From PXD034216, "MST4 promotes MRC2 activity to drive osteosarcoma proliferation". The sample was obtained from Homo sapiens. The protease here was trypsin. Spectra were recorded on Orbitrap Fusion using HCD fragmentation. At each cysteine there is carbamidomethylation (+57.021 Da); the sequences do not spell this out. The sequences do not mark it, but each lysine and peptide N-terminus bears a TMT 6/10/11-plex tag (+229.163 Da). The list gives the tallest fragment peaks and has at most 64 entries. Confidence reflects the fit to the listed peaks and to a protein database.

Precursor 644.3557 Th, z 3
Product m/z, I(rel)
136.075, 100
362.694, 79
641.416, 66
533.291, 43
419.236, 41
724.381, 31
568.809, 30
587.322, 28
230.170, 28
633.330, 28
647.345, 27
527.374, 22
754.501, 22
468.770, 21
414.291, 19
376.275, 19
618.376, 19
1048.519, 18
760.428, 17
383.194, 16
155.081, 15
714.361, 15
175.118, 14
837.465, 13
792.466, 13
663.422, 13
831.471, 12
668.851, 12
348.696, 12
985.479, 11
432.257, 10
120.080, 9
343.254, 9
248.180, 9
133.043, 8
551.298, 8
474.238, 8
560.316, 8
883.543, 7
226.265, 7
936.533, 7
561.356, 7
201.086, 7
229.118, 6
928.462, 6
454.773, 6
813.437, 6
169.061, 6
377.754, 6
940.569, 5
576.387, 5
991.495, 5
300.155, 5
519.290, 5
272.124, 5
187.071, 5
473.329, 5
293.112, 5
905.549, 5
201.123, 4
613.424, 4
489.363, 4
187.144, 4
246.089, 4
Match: IALNLEGCALSQGSLR - high, 99%
Modifications: only the fixed ones
Chemical formula: C79[13C]4H144N23[15N]O26S
Error: -2.9 ppm
Explained intensity: 30%
Cleavages seen: 13 of 15
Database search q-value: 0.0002
Source protein: Opioid growth factor receptor (OGFR, Q9NZT2)
Species: Homo sapiens
Measured neutral mass: 1930.045 Da
Annotated peaks: 175.118 -> y1; 432.257 -> y4; 560.316 -> y5; 647.345 -> y6; 760.428 -> y7; 831.471 -> y8; 991.495 -> y9; 1048.519 -> y10; 343.254 -> b1; 414.291 -> b2; 527.374 -> b3; 641.416 -> b4; 754.501 -> b5; 883.543 -> b6; 940.569 -> b7; 613.424 -> a4; 300.155 -> internal LEG; 133.043 -> C(cam) immonium; 230.170 -> whole tag